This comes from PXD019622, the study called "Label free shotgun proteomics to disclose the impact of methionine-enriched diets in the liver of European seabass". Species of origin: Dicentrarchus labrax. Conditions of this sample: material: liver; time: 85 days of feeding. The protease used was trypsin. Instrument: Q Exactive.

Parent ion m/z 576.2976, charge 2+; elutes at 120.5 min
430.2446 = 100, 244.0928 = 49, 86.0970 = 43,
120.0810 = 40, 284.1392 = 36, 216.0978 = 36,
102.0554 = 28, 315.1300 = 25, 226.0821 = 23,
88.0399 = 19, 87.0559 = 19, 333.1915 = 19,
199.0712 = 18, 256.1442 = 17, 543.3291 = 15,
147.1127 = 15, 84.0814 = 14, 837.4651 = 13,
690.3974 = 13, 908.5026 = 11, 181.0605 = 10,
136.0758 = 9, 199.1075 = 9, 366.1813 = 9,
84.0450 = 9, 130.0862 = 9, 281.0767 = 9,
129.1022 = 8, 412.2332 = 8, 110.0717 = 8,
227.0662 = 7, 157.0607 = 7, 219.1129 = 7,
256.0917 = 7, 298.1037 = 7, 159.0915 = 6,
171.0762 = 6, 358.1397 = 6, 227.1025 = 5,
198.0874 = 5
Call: NEAFFLPWK (very strong, 99%)
Calculated monoisotopic mass: 1150.5811 Da; Intensity explained: 83%; Protein match: Natterin-3-like (LOC127376478, A0A8P4G912); Organism: Dicentrarchus labrax; Precursor neutral mass: 1150.581 Da; Residues whose order the peaks leave open: N1-E2
Identified fragments:
* 84.0450 = immonium E-H2O
* 84.0814 = immonium K-NH3
* 86.0970 = immonium L/I
* 87.0559 = a1
* 102.0554 = immonium E
* 120.0810 = immonium F
* 129.1022 = y1-H2O
* 130.0862 = y1-NH3
* 147.1127 = y1
* 159.0915 = immonium W
* 216.0978 = a2
* 219.1129 = int(AF)
* 226.0821 = b2-H2O
* 227.0662 = b2-NH3
* 244.0928 = b2
* 256.1442 = int(PW-CO)
* 284.1392 = int(PW)
* 298.1037 = b3-NH3
* 315.1300 = b3
* 333.1915 = y2
* 366.1813 = int(AFF)
* 412.2332 = y3-H2O
* 430.2446 = y3
* 543.3291 = y4
* 690.3974 = y5
* 837.4651 = y6
* 908.5026 = y7